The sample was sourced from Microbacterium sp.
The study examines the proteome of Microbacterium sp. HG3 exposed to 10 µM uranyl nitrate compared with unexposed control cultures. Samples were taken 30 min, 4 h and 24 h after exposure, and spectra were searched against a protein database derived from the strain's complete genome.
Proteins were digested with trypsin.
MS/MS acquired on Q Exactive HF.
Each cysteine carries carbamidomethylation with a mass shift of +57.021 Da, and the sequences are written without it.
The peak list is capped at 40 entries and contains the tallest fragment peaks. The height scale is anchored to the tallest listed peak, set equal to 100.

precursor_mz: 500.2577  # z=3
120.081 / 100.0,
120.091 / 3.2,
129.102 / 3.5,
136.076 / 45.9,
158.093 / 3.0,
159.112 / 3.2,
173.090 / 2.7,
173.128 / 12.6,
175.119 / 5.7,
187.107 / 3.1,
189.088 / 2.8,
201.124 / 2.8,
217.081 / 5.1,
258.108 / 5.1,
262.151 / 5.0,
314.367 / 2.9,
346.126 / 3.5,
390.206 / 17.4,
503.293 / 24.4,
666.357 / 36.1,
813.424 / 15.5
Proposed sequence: VSEEQLFYLQSR
Probability correct: 99%
Next best: none found
Elemental formula: C67H103N17O22 | Monoisotopic mass: 1497.7464 Da | Precursor mass error: +3.3 ppm | Intensity explained: 91% | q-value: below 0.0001 | Precursor neutral mass: 1497.751 Da | Residues the ladder does not order: V1-S2, E3-L6
Interpreted peaks: imm. F at 120.081, imm. Y at 136.076, y1-NH3 at 158.093, a2 at 159.112, y1 at 175.119, b2 at 187.107, int. SE-CO at 189.088, int. SE at 217.081, int. EQ at 258.108, y2 at 262.151, int. SEE at 346.126, y3 at 390.206, y4 at 503.293, y5 at 666.357, y6 at 813.424